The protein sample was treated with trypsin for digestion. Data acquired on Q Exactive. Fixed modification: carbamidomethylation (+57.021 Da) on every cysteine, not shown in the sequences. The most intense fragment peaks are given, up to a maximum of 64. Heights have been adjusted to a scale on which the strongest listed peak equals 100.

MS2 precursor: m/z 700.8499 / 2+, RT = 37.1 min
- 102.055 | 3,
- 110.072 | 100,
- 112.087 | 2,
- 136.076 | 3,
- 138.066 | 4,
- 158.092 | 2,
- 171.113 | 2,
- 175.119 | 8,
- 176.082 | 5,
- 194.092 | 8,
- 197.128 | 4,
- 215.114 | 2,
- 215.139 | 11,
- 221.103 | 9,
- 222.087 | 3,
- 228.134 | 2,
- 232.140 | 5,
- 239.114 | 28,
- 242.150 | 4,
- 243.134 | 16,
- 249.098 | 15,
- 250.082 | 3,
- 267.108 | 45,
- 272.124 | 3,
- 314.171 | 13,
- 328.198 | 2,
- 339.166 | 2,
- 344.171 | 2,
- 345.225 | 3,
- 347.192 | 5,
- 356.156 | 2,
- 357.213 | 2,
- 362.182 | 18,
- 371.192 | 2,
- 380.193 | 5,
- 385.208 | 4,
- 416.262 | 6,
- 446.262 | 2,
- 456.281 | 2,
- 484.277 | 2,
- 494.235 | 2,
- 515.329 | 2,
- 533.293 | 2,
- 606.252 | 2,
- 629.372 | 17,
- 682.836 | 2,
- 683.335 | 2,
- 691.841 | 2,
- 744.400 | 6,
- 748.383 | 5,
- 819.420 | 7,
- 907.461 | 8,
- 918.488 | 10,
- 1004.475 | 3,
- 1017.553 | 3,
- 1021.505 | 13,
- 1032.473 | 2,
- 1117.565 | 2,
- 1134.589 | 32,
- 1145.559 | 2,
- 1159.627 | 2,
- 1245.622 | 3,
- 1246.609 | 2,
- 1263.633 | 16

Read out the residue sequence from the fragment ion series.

The neutral mass is 1399.685 Da for the 2+ precursor at m/z 700.8499.

Series: y; read from: C-terminus; start: water plus a proton (19.018):
y1 175.119: +156.101 = R
y2 232.140: +57.021 = G
y3 345.225: +113.085 = L/I
y4 416.262: +71.037 = A
y5 515.329: +99.067 = V
y6 629.372: +114.043 = N
y7 744.400: +115.028 = D
y8 907.461: +163.061 = Y
y9 1021.505: +114.044 = N
y10 1134.589: +113.084 = L/I
y11 1263.633: +129.044 = E
How far from the last y ion to MH+? 137.06 = H

b series, read from the N-terminus, beginning at a proton (1.007):
b2 267.108: +266.101 = a gap that may be E + H (this step gives no order)
b3 380.193: +113.085 = L/I
b4 494.235: +114.042 = N

Matched to HELNYDNVALGR, 1399.684 Da calc. Note that the steps do not separate L from I.

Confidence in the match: 0.99
Peak identities: E immonium (102.055) | H immonium (110.072) | R-NH3 immonium (112.087) | Y immonium (136.076) | y1-NH3 (158.092) | internal VA (171.113) | y1 (175.119) | y2-NH3 (215.114) | internal LN (228.134) | y2 (232.140) | a2 (239.114) | internal ALG (242.150) | b2-H2O (249.098) | b2 (267.108) | y3-NH3 (328.198) | y3 (345.225) | b3-H2O (362.182) | b3 (380.193) | y4 (416.262) | b4 (494.235) | y5 (515.329) | y6 (629.372) | parent-H2O++ (691.841) | y7 (744.400) | y8 (907.461) | y9-NH3 (1004.475) | y9 (1021.505) | y10-NH3 (1117.565) | y10 (1134.589) | y11-H2O (1245.622) | y11-NH3 (1246.609) | y11 (1263.633)
Apparently also in the isolation window: LEAAVVASQSVAEK (2+, m/z 701.38): b2 (243.134) | b3 (314.171) | y3 (347.192) | b4 (385.208) | y4 (446.262) | b5 (484.277) | y5 (533.293) | y7 (748.383) | y8 (819.420) | y9 (918.488) | y10 (1017.553) | y12 (1159.627)